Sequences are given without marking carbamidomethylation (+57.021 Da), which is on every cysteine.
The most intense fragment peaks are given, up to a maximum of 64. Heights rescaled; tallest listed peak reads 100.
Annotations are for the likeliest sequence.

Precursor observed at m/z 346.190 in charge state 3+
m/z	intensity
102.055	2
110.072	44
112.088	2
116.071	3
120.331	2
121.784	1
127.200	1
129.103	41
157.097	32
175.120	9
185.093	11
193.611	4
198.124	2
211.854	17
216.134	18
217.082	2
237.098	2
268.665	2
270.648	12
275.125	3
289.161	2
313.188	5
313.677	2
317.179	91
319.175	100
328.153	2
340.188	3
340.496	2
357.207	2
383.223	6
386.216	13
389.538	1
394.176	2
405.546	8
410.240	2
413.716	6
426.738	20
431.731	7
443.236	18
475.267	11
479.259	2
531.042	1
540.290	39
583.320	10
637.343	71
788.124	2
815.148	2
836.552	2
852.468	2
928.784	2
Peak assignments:
mz,ion
175.120,y1
289.161,y2
386.216,y3
193.611,y3++
443.236,y4
540.290,y5
270.648,y5++
637.343,y6
319.175,y6++
383.223,y7++
852.468,y8
426.738,y8++
475.267,y9++
317.179,y9+++
185.093,b2
431.731,b9++
479.259,b5-H2O
157.097,a2
340.188,precursor-H2O+++
198.124,int SK-H2O
216.134,int SK
313.188,int PSK
410.240,int PSKP
112.088,immonium R-NH3
Top candidate: SPSKPPGPNR 99%
Modifications: none; Theoretical neutral mass: 1035.5461 Da; Backbone bonds with an ion: 9 of 9; Protein match: Ras-responsive element-binding protein 1 (RREB1, Q92766); Protein positions: 42-51; Protein's organism: Homo sapiens; Measured neutral mass: 1035.548 Da

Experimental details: The sample was prepared from Homo sapiens. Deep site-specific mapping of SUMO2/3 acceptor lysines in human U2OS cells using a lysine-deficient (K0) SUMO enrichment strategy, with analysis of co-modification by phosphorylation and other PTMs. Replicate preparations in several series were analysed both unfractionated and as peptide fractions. Conditions of this sample: strain: U2OS; material: cells; method: Q Exactive HF; fraction: F4. Enzyme used for proteolysis: trypsin. The fragmentation method was HCD.